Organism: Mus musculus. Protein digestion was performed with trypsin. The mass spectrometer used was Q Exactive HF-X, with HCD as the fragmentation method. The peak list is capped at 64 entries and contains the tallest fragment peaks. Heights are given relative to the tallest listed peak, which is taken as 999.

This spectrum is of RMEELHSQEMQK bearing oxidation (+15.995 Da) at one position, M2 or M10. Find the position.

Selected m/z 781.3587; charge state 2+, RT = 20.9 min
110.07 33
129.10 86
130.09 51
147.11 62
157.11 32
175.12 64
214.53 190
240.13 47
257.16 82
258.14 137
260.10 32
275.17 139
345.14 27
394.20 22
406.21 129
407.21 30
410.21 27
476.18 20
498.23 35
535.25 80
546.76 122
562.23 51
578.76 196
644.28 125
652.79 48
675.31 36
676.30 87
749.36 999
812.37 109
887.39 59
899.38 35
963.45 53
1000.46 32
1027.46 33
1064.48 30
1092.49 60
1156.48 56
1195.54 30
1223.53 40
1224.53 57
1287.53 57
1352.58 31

So it is M2: RM(ox)EELHSQEMQK. y3 at 406.21, b9^2+ at 578.76 and b6 at 812.37 will fit M2 but will not fit M10.

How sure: firm
Explained peaks: immonium H 110.07 | y1-H2O 129.10 | y1-NH3 130.09 | y1 147.11 | y2-H2O 257.16 | y2-NH3 258.14 | y2 275.17 | internal SQE 345.14 | y3 406.21 | internal SQEM 476.18 | b4-CH4SO 498.23 | y4 535.25 | b4 562.23 | b9^2+ 578.76 | b10^2+ 644.28 | b5 675.31 | prec-CH4SO^2+ 749.36 | b6 812.37 | y7 887.39 | b8 1027.46 | b10 1287.53